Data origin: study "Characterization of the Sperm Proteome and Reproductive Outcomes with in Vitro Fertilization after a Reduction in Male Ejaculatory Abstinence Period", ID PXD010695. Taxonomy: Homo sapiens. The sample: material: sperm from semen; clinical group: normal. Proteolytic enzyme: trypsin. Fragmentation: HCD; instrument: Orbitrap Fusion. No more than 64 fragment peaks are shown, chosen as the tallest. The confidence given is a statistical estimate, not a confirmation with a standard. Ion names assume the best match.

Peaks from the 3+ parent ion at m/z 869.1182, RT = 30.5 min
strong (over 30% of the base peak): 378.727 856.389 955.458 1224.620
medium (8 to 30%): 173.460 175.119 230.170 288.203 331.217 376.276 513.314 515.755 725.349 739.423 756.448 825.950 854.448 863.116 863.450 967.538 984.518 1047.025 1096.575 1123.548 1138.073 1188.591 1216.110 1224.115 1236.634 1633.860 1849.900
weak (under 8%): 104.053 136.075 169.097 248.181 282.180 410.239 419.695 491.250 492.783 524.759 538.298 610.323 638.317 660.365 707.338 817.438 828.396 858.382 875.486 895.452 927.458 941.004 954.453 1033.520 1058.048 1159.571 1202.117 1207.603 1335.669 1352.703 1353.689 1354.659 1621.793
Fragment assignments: y1 = 175.119, y2 = 288.203, y4 = 513.314, y6 = 756.448, y6(2+) = 378.727, y8(2+) = 492.783, y14(2+) = 825.950, y15(2+) = 875.486, y16(2+) = 941.004, y17(2+) = 984.518, y18(2+) = 1058.048, y19(2+) = 1138.073, b1 = 331.217, b2 = 491.250, b3 = 638.317, b4 = 725.349, b5 = 856.389, b6 = 955.458, b8 = 1123.548, b9 = 1236.634, b12 = 1621.793, b14 = 1849.900, b16(2+) = 1047.025, b18(2+) = 1159.571, b19(2+) = 1216.110, y6-17 = 739.423, y7-17 = 854.448, y8-17 = 967.538, y9-17 = 1096.575, y11-17 = 1352.703, y14-17 = 1633.860, y14-17(2+) = 817.438, b4-18 = 707.338, b19-17(2+) = 1207.603, a3 = 610.323, a5 = 828.396, a6 = 927.458, parent-18(3+) = 863.116, parent-17(3+) = 863.450, internal PA = 169.097, internal PAL = 282.180, internal PALQ = 410.239, internal PALQQ = 538.298, immonium M = 104.053, intact tag = 230.170
Proposed peptide: (tmt)-TC(cam)FSMVPALQQELDSRPQLR
ID confidence: confident
Modifications: a TMT 6/10/11-plex tag on the N-terminus and carbamidomethylation on C2
Chemical formula: C109[13C]4H186N31[15N]O34S2
Monoisotopic mass: 2604.3355 Da
Precursor mass error: -1.1 ppm
Share of listed intensity explained: 81%
Taxon: Homo sapiens